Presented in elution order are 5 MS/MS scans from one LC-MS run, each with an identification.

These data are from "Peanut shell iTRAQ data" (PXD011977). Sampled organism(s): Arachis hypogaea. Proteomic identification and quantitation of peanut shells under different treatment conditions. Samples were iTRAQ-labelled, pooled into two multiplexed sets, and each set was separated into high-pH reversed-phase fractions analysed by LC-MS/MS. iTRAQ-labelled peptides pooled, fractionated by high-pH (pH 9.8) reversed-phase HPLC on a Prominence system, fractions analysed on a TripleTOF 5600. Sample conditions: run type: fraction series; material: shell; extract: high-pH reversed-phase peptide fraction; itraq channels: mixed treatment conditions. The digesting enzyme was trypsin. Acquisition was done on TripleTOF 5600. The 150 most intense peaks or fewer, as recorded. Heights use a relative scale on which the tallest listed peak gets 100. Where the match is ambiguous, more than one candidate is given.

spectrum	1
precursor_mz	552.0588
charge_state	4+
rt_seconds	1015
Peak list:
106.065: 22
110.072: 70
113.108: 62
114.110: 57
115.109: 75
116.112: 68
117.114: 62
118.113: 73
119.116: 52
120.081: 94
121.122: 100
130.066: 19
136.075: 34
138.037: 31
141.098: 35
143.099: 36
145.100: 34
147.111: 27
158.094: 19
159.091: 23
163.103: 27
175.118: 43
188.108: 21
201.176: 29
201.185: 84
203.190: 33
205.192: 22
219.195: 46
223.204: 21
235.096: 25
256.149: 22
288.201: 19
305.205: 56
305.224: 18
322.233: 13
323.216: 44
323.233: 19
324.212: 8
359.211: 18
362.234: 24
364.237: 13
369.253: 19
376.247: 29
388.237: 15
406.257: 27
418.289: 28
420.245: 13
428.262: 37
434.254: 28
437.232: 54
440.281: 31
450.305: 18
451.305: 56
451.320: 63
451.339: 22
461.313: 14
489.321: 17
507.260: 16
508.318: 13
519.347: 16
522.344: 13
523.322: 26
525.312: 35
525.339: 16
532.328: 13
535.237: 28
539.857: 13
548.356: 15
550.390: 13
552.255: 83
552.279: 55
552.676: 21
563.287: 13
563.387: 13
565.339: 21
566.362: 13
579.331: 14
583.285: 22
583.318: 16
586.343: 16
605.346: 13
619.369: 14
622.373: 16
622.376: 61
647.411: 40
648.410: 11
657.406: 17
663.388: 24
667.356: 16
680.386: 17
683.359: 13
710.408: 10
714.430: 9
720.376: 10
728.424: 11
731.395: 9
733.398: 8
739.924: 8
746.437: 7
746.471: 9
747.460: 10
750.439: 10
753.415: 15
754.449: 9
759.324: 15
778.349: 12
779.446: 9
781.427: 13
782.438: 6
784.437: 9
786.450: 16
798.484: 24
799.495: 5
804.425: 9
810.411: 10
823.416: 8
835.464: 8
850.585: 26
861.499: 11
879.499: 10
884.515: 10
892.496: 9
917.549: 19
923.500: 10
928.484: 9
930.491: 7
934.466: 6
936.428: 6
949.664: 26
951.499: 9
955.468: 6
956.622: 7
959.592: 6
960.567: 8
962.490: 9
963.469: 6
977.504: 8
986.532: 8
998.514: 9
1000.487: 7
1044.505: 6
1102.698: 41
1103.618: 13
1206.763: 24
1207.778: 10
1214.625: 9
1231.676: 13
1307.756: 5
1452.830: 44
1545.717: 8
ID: (+304.21)-K(+304.21)IVEQMDMPPPGVR, probability 90%
Fragment assignments: [(121.122, "reporter"), (115.109, "reporter"), (118.113, "reporter"), (116.112, "reporter"), (113.108, "reporter"), (117.114, "reporter"), (114.110, "reporter"), (119.116, "reporter"), (1452.830, "b7"), (175.118, "y1"), (428.262, "y4"), (525.312, "y5"), (949.664, "b3"), (850.585, "b2"), (1206.763, "b5"), (158.094, "y1-17"), (622.373, "y6"), (753.415, "y7"), (539.857, "b4^2"), (605.346, "y6-17")]

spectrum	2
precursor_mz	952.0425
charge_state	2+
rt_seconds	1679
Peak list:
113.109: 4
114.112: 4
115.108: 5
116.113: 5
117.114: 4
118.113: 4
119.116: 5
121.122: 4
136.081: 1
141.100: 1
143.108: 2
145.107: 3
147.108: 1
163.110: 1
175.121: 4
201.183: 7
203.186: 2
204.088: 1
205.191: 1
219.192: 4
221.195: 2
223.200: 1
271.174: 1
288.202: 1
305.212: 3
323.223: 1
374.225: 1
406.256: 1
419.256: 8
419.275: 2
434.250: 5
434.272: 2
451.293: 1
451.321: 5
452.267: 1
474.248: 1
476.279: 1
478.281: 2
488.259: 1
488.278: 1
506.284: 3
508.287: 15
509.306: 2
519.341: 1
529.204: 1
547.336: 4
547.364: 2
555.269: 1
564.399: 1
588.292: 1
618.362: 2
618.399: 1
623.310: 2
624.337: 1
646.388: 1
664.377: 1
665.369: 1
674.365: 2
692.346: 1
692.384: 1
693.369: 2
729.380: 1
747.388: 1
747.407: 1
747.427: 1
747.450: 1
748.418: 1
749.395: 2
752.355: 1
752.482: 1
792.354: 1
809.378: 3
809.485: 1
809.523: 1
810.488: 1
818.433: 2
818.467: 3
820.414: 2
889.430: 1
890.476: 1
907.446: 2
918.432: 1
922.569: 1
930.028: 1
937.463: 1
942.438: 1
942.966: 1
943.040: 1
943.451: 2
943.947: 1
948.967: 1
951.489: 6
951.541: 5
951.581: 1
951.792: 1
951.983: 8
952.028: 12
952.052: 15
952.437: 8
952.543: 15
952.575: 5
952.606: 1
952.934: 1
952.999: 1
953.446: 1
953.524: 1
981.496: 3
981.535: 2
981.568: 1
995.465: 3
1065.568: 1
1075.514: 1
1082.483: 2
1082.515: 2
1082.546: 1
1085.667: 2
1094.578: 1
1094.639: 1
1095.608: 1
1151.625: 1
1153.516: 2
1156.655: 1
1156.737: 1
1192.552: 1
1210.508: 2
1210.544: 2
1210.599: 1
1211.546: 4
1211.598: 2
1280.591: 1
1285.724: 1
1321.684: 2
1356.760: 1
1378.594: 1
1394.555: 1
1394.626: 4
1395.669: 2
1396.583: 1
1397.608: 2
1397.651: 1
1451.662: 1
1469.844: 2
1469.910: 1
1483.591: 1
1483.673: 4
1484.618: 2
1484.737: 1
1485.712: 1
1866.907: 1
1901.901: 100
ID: (+304.21)-EIAEAYLGSTIK(+304.21), probability 90%
Fragment assignments: [(952.052, "precursor^2"), (116.113, "reporter"), (434.250, "b1"), (451.321, "y1"), (115.108, "reporter"), (119.116, "reporter"), (114.112, "reporter"), (113.109, "reporter"), (118.113, "reporter"), (121.122, "reporter"), (117.114, "reporter"), (547.336, "b2"), (305.212, "cleaved tag"), (818.467, "b5"), (981.535, "b6"), (1321.684, "b10-18"), (1085.667, "y7"), (1469.844, "y11"), (953.524, "a6"), (943.040, "precursor-18^2"), (564.399, "y2"), (752.482, "y4"), (1285.724, "y9"), (922.569, "y6"), (519.341, "a2"), (747.427, "b4"), (1151.625, "b8"), (1356.760, "y10"), (406.256, "a1")]
Likely co-fragmented peptide: (+304.21)-NSWGASWGEDGYIR/2 at m/z 951.46, with y2 288.202, b2 506.284, y4 508.287, y5 623.310, y6 752.355, y7 809.378, y9 1082.483, y11 1210.544, b10 1394.626

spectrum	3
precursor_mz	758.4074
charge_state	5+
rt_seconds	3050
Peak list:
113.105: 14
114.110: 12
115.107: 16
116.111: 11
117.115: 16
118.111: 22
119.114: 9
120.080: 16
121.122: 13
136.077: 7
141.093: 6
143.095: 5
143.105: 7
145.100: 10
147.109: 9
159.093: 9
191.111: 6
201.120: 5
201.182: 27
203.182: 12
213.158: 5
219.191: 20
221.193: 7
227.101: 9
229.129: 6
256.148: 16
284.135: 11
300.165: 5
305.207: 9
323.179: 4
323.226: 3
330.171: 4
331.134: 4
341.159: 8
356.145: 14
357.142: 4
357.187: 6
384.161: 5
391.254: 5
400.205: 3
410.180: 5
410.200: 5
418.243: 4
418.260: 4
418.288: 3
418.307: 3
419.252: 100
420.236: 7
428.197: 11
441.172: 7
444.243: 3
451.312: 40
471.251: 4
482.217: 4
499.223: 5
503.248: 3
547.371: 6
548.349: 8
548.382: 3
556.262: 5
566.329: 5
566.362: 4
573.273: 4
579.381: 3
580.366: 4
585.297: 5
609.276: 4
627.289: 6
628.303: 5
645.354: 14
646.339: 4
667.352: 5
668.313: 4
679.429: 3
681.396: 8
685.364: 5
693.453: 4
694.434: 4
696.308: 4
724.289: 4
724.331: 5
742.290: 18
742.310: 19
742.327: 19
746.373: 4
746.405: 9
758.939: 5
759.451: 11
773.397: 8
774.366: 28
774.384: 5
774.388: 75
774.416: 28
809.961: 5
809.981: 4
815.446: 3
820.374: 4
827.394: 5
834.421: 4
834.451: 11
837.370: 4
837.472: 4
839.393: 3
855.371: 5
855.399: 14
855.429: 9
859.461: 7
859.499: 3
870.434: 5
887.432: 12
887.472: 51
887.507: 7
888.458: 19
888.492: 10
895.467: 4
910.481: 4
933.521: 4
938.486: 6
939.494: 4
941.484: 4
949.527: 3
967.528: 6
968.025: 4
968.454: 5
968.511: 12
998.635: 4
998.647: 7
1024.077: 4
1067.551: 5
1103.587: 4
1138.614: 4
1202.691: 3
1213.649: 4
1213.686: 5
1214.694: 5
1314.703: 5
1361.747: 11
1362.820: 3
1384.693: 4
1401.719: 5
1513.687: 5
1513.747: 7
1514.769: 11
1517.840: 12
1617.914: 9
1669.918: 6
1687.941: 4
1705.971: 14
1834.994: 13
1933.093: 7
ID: (+304.21)-NPEEIPWGSAGADIIVESTGVFTDK(+304.21)DK(+304.21), probability 99%
Fragment assignments: [(419.252, "b1"), (774.388, "b4"), (887.472, "b5"), (451.312, "y1"), (118.111, "reporter"), (115.107, "reporter"), (117.115, "reporter"), (1705.971, "y10"), (645.354, "b3"), (113.105, "reporter"), (356.145, "internal-PEE"), (121.122, "reporter"), (1834.994, "y11"), (114.110, "reporter"), (1517.840, "y8"), (116.111, "reporter"), (119.114, "reporter"), (159.093, "immonium W"), (681.396, "y6^2"), (341.159, "internal-PWG"), (1513.747, "b12"), (998.647, "y3"), (967.528, "y12^2"), (809.961, "y9^2"), (870.434, "b5-17"), (391.254, "a1"), (1214.694, "y5"), (1687.941, "y10-18"), (1024.077, "y13^2"), (968.025, "y12^2 M+1")]

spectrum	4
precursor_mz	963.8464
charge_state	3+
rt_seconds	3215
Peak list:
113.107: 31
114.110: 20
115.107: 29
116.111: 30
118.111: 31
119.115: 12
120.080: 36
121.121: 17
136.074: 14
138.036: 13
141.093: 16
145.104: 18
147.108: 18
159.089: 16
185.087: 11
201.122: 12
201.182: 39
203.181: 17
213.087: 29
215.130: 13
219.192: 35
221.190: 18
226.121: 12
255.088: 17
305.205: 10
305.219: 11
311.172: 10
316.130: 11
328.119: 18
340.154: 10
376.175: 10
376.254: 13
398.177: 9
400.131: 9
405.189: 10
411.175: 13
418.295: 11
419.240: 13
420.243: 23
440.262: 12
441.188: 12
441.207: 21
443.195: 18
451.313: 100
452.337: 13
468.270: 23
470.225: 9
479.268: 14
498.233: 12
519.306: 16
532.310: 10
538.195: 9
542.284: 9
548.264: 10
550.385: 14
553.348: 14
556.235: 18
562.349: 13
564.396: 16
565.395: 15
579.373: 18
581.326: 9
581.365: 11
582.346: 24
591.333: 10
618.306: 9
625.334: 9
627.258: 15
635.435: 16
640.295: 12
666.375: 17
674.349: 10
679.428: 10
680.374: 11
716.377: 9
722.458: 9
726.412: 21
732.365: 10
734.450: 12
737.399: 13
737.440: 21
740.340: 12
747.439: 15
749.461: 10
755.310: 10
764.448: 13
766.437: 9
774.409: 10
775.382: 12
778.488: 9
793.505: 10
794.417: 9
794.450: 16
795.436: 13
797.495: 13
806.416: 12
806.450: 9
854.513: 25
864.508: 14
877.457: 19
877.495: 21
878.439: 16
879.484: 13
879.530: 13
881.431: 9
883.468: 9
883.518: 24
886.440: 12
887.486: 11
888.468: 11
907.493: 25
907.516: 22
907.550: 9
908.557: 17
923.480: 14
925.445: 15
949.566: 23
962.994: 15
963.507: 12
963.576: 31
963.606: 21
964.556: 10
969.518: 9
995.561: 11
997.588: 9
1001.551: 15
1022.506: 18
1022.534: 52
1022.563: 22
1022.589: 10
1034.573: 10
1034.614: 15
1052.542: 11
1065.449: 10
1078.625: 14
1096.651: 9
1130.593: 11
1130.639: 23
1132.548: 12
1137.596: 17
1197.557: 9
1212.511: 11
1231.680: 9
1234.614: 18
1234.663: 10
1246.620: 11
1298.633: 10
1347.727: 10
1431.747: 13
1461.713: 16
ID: (+304.21)-DVFAGIDPNLDAQVEFGAFQK(+304.21), probability 99%
Fragment assignments: [(451.313, "y1"), (1022.534, "b7"), (113.107, "reporter"), (118.111, "reporter"), (116.111, "reporter"), (115.107, "reporter"), (854.513, "y5"), (420.243, "b1"), (907.516, "b6"), (114.110, "reporter"), (877.457, "y13-17^2"), (579.373, "y2"), (666.375, "b3"), (121.121, "reporter"), (794.450, "b5"), (519.306, "b2"), (1001.551, "y6"), (562.349, "y2-17"), (797.495, "y4"), (737.399, "b4"), (419.240, "y5-17^2"), (119.115, "reporter"), (1130.593, "y7"), (766.437, "a5")]

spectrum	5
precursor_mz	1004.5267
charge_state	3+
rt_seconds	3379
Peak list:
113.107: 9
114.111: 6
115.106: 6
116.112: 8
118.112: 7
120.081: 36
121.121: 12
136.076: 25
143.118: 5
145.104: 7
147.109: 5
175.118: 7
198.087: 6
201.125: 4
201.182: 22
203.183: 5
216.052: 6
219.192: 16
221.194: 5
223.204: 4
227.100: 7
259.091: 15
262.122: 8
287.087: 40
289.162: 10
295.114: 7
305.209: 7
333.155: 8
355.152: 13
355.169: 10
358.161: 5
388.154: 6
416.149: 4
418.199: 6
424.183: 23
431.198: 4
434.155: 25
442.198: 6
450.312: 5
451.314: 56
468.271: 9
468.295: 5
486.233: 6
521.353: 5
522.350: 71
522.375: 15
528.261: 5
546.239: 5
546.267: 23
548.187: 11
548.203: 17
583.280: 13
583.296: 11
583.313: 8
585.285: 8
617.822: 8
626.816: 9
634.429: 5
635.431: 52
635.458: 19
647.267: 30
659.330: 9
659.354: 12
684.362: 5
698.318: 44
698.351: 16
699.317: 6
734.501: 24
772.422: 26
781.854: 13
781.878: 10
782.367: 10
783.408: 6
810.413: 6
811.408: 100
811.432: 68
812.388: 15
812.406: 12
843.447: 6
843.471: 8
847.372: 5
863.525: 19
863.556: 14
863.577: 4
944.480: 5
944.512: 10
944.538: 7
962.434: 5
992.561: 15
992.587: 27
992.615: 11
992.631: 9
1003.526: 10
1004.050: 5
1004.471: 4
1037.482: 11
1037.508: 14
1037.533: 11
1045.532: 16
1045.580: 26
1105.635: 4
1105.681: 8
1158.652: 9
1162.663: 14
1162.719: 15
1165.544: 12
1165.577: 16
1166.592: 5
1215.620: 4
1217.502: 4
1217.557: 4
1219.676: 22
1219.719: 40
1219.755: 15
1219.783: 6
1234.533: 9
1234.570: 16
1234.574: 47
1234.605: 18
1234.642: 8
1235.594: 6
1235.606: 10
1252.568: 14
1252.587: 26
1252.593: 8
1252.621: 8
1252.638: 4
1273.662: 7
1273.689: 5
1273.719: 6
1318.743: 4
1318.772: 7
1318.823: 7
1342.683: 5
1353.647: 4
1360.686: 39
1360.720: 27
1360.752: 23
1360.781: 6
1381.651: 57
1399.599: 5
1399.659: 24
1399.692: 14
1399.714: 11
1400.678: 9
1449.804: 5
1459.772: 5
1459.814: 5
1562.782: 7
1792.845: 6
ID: (+304.21)-YDDLPEQSFYMVGGIEEVIAK(+304.21), probability 99%
Fragment assignments: [(811.408, "b4"), (522.350, "y2"), (1381.651, "b9-18"), (451.314, "y1"), (635.431, "y3"), (698.318, "b3"), (1219.719, "y9"), (992.587, "y6"), (136.076, "immonium Y"), (734.501, "y4"), (1399.659, "b9"), (1234.605, "b8-18"), (1165.577, "b7"), (1162.719, "y8"), (863.556, "y5"), (1037.508, "b6"), (121.121, "reporter"), (812.406, "b4 M+1"), (583.296, "b2"), (1235.606, "b8-18 M+1"), (468.271, "b1"), (113.107, "reporter"), (1252.593, "b8"), (116.112, "reporter"), (1105.681, "y7"), (305.209, "cleaved tag"), (1318.772, "y10"), (118.112, "reporter"), (1792.845, "b12"), (783.408, "a4"), (115.106, "reporter"), (699.317, "b3 M+1"), (810.413, "y19^3"), (114.111, "reporter"), (358.161, "internal-EEV"), (1449.804, "y11")]